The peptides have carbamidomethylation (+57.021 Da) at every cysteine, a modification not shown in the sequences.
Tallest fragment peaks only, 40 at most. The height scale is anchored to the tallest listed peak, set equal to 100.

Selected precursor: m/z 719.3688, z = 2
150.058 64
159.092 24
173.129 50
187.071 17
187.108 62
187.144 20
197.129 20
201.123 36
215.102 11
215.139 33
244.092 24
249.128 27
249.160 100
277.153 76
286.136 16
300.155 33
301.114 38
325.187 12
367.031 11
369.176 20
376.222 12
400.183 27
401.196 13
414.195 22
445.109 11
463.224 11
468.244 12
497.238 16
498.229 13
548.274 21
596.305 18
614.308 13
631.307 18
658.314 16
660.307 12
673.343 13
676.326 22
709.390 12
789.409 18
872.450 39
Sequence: YLVGDQLTLADVM
Est. probability: 0.99
Alternatives: n/a
Molecular formula: C64H104N14O21S | Monoisotopic mass: 1436.7221 Da | Precursor mass error: +0.6 ppm | Share of listed intensity explained: 53% | Bond coverage: 7 of 12 | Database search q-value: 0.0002 | Protein: Elongation factor 1-gamma (MMYC01_210205, A0A175VPX8) | Protein positions: 156-168 | Organism: Madurella mycetomatis | Observed mass: 1436.723 Da | Cleavage: one end was not made by the enzyme | Order taken from the database: Y1-L2, G4-D5, T8-D11
Peak labels: a2+ (249.160), b2+ (277.153), y1+ (150.058), b8-H2O+ (872.450), internal-GDQ (301.114), internal-LAD (300.155), y2+ (249.128), internal-VGDQ (400.183), internal-GDQL (414.195), b6+ (676.326), b5+ (548.274), b7+ (789.409), y6-H2O+ (631.307), b6-H2O+ (658.314), internal-ADV (286.136), b3+ (376.222)

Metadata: Source organism: Madurella mycetomatis. Sample conditions: strain: MM55; material: mycelia; treatment: iron limitation; time: 7 days; medium: iron-deplete yeast nitrogen base with glucose and glutamine, pH 6.5; extract: SDS lysate, FASP tryptic digest. The proteins were cleaved with trypsin. The instrument was Q Exactive, and the fragmentation method was HCD.